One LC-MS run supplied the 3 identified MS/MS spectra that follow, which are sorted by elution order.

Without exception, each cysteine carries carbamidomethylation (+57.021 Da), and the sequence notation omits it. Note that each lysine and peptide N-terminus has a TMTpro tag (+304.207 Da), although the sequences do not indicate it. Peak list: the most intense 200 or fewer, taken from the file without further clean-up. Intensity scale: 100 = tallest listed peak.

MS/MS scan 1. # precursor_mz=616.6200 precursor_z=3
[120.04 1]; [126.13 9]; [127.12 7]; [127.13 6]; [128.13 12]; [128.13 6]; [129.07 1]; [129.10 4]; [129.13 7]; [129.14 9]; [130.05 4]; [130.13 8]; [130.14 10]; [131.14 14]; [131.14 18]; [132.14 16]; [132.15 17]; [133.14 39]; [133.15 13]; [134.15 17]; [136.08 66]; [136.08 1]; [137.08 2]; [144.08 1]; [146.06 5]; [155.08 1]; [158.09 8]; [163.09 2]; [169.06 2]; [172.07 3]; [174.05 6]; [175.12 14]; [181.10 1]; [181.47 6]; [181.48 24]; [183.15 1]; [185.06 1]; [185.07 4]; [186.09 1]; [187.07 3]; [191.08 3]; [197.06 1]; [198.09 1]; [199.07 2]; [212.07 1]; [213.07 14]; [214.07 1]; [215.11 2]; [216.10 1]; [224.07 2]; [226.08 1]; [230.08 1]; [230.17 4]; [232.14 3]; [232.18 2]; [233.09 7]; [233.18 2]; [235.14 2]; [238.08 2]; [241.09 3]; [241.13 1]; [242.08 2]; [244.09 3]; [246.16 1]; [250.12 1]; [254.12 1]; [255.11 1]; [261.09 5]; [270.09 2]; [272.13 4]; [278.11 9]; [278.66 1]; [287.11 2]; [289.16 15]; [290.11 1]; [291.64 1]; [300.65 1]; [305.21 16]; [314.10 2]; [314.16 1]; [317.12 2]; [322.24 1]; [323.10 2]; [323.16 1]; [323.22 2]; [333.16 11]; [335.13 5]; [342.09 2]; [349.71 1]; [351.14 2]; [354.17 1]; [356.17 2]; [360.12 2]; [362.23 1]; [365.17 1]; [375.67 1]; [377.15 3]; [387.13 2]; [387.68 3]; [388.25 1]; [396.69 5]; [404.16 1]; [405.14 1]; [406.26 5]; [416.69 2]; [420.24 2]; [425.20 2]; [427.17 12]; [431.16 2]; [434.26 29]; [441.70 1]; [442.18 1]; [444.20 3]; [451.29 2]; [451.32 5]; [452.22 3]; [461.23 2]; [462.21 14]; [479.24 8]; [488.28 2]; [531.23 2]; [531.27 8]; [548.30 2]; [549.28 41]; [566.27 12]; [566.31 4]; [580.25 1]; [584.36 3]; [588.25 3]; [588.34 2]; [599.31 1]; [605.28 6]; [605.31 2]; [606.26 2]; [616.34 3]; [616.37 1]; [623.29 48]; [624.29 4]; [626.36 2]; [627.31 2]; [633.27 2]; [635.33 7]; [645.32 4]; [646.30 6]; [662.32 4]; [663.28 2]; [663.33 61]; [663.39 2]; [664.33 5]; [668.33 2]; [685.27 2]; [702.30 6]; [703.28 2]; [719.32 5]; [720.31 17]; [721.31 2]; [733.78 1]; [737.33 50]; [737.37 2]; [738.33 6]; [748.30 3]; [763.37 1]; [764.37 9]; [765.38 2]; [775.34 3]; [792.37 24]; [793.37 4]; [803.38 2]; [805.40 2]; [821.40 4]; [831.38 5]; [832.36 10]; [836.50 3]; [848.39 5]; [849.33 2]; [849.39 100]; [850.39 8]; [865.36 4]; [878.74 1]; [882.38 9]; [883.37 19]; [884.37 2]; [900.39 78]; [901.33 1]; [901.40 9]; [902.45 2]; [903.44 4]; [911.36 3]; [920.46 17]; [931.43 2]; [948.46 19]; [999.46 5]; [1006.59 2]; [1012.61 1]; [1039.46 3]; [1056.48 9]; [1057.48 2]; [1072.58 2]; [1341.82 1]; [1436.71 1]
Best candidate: EDNEGVYNGSW[+3.9949]GGR - 90%
Peak identities: reporter ion (126.13), reporter ion (127.12), reporter ion (127.13), reporter ion (128.13), reporter ion (128.13), reporter ion (129.13), reporter ion (129.14), reporter ion (130.13), reporter ion (130.14), reporter ion (131.14), reporter ion (131.14), reporter ion (132.14), reporter ion (132.15), reporter ion (133.14), reporter ion (133.15), reporter ion (134.15), imm. Y (136.08), imm. Y isotope (137.08), internal NG-CO (144.08), y1-NH3+ (158.09), internal EG-H2O (169.06), internal NG (172.07), y1+ (175.12), internal EG (187.07), y2-NH3+ (215.11), internal NE-CO (216.10), internal NE-H2O (226.08), internal DN (230.08), y2+ (232.14), internal NE (244.09), internal YN-CO (250.12), y3-NH3+ (272.13), internal YN (278.11), y3+ (289.16), intact tag (305.21), internal YNG (335.13), a1+ (406.26), b1+ (434.26), y8-H2O++ (441.70), y8-NH3++ (442.18), y4-H2O+ (461.23), y4-NH3+ (462.21), y4+ (479.24), b2-H2O+ (531.27), b2+ (549.28), y5+ (566.27), y6-H2O+ (605.28), y6-NH3+ (606.26), y6+ (623.29), y6+ isotope (624.29), a3+ (635.33), b3-H2O+ (645.32), b3-NH3+ (646.30), b3+ (663.33), b3+ isotope (664.33), y7-H2O+ (719.32), y7-NH3+ (720.31), y7-NH3+ isotope (721.31), y7+ (737.33), y7+ isotope (738.33), a4+ (764.37), a4+ isotope (765.38), b4-NH3+ (775.34), b4+ (792.37), b4+ isotope (793.37), a5+ (821.40), b5-H2O+ (831.38), b5-NH3+ (832.36), b5+ (849.39), b5+ isotope (850.39), y8-H2O+ (882.38), y8-NH3+ (883.37), y8-NH3+ isotope (884.37), y8+ (900.39), y8+ isotope (901.40), a6+ (920.46), b6-NH3+ (931.43), b6+ (948.46), y9+ (999.46), y10-NH3+ (1039.46), y10+ (1056.48), y10+ isotope (1057.48)

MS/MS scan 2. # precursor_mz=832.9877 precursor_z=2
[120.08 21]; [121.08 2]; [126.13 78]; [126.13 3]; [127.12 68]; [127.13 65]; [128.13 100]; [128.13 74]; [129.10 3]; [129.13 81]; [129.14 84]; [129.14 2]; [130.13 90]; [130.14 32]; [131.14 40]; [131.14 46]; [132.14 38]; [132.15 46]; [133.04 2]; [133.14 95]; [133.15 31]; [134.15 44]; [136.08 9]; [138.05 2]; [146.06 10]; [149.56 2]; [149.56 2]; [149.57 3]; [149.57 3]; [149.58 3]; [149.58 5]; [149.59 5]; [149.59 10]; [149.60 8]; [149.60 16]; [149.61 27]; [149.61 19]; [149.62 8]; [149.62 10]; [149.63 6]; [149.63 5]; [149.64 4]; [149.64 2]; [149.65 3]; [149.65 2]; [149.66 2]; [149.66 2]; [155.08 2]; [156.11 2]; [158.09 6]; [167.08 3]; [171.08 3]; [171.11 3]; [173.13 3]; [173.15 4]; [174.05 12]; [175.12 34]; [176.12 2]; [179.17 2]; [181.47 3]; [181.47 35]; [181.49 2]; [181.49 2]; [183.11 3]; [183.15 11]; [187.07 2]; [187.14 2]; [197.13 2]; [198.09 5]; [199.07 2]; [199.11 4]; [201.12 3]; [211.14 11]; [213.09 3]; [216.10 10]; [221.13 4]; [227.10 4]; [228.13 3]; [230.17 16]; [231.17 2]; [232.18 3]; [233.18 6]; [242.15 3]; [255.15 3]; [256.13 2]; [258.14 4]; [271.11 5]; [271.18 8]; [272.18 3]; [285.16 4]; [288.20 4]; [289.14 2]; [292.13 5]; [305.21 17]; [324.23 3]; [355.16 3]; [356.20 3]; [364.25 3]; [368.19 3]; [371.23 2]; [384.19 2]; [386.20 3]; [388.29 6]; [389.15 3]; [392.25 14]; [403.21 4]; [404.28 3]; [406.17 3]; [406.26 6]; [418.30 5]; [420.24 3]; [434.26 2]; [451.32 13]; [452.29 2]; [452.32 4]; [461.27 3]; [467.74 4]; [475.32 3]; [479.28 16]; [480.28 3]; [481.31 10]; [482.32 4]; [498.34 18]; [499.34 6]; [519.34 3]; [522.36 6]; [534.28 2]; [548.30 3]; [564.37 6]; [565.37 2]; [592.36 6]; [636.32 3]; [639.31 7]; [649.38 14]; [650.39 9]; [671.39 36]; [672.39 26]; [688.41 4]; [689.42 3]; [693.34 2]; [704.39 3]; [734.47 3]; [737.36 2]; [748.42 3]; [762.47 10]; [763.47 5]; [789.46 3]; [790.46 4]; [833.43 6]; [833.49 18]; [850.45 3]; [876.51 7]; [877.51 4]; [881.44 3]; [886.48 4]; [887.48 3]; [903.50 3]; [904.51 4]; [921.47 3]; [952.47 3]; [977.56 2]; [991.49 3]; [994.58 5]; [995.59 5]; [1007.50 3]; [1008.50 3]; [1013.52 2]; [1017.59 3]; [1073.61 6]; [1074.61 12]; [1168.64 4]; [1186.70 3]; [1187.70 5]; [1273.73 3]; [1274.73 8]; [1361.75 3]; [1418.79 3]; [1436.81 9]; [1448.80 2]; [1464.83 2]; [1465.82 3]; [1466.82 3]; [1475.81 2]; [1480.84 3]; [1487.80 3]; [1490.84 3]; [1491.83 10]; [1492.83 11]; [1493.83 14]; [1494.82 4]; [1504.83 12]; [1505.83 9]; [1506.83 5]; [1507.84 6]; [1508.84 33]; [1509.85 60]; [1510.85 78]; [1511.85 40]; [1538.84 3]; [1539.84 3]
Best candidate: SSIGLNTW[+3.9949]PIIR - 90%
Peak identities: reporter ion (126.13), reporter ion (126.13), reporter ion (127.12), reporter ion (127.13), reporter ion (128.13), reporter ion (128.13), reporter ion (129.13), reporter ion (129.14), reporter ion (129.14), reporter ion (130.13), reporter ion (130.14), reporter ion (131.14), reporter ion (131.14), reporter ion (132.14), reporter ion (132.15), reporter ion (133.14), reporter ion (133.15), reporter ion (134.15), y1-NH3+ (158.09), y1+ (175.12), y1+ isotope (176.12), internal SIG (258.14), y2-NH3+ (271.18), y2-NH3+ isotope (272.18), internal GLN (285.16), y2+ (288.20), intact tag (305.21), internal PII (324.23), a1+ (364.25), internal SIGL (371.23), internal GLNT (386.20), b1+ (392.25), internal NTW[+3.9949] (406.17), b2-H2O+ (461.27), b2+ (479.28), b2+ isotope (480.28), y4-NH3+ (481.31), y4-NH3+ isotope (482.32), y4+ (498.34), y4+ isotope (499.34), a3+ (564.37), a3+ isotope (565.37), b3+ (592.36), b4+ (649.38), b4+ isotope (650.39), y5-NH3+ (671.39), y5-NH3+ isotope (672.39), y5+ (688.41), y5+ isotope (689.42), a5+ (734.47), b5+ (762.47), b5+ isotope (763.47), y6+ (789.46), b6+ (876.51), b6+ isotope (877.51), y7-NH3+ (886.48), y7-NH3+ isotope (887.48), y7+ (903.50), b7+ (977.56), y9+ (1073.61), y10+ (1186.70), y11+ (1273.73), b11+ (1490.84)

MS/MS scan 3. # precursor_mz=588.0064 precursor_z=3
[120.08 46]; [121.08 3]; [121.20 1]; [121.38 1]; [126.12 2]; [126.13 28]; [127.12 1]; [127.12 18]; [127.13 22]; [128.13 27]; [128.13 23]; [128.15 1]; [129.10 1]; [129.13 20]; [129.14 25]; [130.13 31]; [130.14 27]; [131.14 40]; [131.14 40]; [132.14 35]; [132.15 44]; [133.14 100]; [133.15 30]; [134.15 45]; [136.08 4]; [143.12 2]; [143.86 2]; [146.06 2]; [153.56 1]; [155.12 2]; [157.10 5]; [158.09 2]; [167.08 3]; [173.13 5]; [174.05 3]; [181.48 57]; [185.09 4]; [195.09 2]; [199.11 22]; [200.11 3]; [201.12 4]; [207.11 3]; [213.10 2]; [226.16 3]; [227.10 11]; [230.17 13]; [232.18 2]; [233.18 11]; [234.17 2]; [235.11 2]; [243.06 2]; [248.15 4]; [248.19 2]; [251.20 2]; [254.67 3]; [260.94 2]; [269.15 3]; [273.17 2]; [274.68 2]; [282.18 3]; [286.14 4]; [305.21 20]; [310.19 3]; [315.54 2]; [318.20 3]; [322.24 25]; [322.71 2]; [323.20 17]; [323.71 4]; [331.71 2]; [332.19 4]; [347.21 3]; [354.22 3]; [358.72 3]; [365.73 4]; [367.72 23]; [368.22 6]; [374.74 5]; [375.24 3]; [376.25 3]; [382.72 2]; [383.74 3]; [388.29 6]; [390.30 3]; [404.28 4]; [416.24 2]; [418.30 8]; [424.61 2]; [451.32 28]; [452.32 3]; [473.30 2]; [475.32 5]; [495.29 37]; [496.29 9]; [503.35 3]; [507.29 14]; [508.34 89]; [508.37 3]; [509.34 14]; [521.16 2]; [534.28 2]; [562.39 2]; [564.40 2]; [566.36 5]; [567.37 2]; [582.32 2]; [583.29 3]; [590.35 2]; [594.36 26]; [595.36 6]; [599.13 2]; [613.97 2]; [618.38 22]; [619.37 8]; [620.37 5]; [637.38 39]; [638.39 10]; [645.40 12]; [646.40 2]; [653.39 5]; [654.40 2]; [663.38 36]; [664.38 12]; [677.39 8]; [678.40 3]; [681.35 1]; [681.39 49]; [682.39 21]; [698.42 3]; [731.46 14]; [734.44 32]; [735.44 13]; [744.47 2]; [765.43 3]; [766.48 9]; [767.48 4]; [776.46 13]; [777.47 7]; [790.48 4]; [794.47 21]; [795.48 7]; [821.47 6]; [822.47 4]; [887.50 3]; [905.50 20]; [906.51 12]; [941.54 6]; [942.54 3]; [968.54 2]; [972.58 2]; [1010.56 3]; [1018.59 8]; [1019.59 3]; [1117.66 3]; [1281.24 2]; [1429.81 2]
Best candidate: W[+3.9949]VSIFSPEGK - 90%
Peak identities: imm. F (120.08), imm. F isotope (121.08), reporter ion (126.12), reporter ion (126.13), reporter ion (127.12), reporter ion (127.12), reporter ion (127.13), reporter ion (128.13), reporter ion (128.13), reporter ion (129.13), reporter ion (129.14), reporter ion (130.13), reporter ion (130.14), reporter ion (131.14), reporter ion (131.14), reporter ion (132.14), reporter ion (132.15), reporter ion (133.14), reporter ion (133.15), reporter ion (134.15), internal SP-CO (157.10), internal SP-H2O (167.08), internal SI-CO (173.13), internal SP (185.09), internal PE-CO (199.11), internal PE-CO isotope (200.11), internal SI (201.12), internal FS-CO (207.11), y1++ (226.16), internal PE (227.10), internal FS (235.11), y2++ (254.67), intact tag (305.21), y3-H2O++ (310.19), y4-H2O++ (358.72), y4++ (367.72), y4++ isotope (368.22), y1+ (451.32), y1+ isotope (452.32), b1+ (495.29), b1+ isotope (496.29), y2+ (508.34), y2+ isotope (509.34), a2+ (566.36), a2+ isotope (567.37), b2+ (594.36), b2+ isotope (595.36), y3-H2O+ (619.37), y3-H2O+ isotope (620.37), y3+ (637.38), y3+ isotope (638.39), a3+ (653.39), a3+ isotope (654.40), b3-H2O+ (663.38), b3-H2O+ isotope (664.38), b3+ (681.39), b3+ isotope (682.39), y4+ (734.44), y4+ isotope (735.44), a4+ (766.48), a4+ isotope (767.48), b4-H2O+ (776.46), b4-H2O+ isotope (777.47), b4+ (794.47), b4+ isotope (795.48), y5+ (821.47), y5+ isotope (822.47), b5+ (941.54), b5+ isotope (942.54), y6+ (968.54), b6-H2O+ (1010.56)

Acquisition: Species in the dataset: Homo sapiens and Mus musculus. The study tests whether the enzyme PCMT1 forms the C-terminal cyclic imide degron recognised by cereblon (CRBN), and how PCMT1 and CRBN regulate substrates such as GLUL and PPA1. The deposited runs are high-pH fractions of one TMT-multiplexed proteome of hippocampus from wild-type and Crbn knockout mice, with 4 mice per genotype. Experimental condition: run type: fraction series; material: hippocampus; tmt channels: wild type and Crbn knockout mice (4 each); fraction: 10. Peptides were produced with trypsin as the protease. Peptides were fragmented with HCD and the spectra were recorded on Orbitrap Eclipse.